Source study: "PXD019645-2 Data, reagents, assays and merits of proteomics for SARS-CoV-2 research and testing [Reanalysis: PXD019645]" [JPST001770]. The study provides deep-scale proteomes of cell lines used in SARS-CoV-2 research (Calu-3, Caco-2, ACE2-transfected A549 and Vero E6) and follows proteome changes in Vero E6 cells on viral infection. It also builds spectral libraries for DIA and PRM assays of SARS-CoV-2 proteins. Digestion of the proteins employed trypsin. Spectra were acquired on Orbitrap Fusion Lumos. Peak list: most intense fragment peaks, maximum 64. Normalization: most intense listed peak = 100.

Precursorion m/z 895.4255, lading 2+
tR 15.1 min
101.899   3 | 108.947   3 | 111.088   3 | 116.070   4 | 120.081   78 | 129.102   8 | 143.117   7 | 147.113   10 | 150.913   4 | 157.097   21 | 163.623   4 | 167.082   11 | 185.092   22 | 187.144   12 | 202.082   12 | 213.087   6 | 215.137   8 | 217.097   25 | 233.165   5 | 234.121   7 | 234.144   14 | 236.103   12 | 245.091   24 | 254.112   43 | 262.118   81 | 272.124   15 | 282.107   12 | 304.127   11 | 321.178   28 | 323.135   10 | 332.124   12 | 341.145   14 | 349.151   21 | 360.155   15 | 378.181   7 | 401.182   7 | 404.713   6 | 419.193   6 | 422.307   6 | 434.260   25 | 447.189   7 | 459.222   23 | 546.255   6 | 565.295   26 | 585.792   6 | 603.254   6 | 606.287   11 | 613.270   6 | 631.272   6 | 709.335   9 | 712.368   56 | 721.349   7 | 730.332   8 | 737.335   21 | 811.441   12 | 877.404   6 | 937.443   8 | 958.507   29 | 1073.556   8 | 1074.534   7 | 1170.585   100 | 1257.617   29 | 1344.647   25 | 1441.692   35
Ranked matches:
1. FNSPSSPDFVFMLSSK 99%
Mods: none
Chemical formula: C82H120N18O25S
Calculated monoisotopic mass: 1788.8393 Da
Precursor mass error: -1.6 ppm
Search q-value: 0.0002
Fragment annotation:
101.899   3 "?" | 108.947   3 "?" | 111.088   3 "?" | 116.070   4 "?" | 120.081   78 "immonium F" | 129.102   8 "y1-H2O" | 143.117   7 "?" | 147.113   10 "y1" | 150.913   4 "?" | 157.097   21 "int. SP-CO" | 163.623   4 "?" | 167.082   11 "int. SP-H2O" | 185.092   22 "int. SP" | 187.144   12 "?" | 202.082   12 "int. NS" | 213.087   6 "int. PD" | 215.137   8 "?" | 217.097   25 "?" | 233.165   5 "?" | 234.121   7 "a2" | 234.144   14 "y2" | 236.103   12 "?" | 245.091   24 "b2-NH3" | 254.112   43 "int. SPS-H2O" | 262.118   81 "b2" | 272.124   15 "int. SPS" | 282.107   12 "?" | 304.127   11 "?" | 321.178   28 "y3" | 323.135   10 "?" | 332.124   12 "b3-NH3" | 341.145   14 "?" | 349.151   21 "b3" | 360.155   15 "int. PDF" | 378.181   7 "int. VFM" | 401.182   7 "?" | 404.713   6 "?" | 419.193   6 "int. MLSS" | 422.307   6 "?" | 434.260   25 "y4" | 447.189   7 "int. SPDF" | 459.222   23 "int. PDFV" | 546.255   6 "?" | 565.295   26 "y5" | 585.792   6 "y10++" | 603.254   6 "?" | 606.287   11 "int. PDFVF" | 613.270   6 "?" | 631.272   6 "int. PSSPDF" | 709.335   9 "?" | 712.368   56 "y6" | 721.349   7 "y13++" | 730.332   8 "?" | 737.335   21 "int. PDFVFM" | 811.441   12 "y7" | 877.404   6 "?" | 937.443   8 "?" | 958.507   29 "y8" | 1073.556   8 "?" | 1074.534   7 "?" | 1170.585   100 "y10" | 1257.617   29 "y11" | 1344.647   25 "y12" | 1441.692   35 "y13"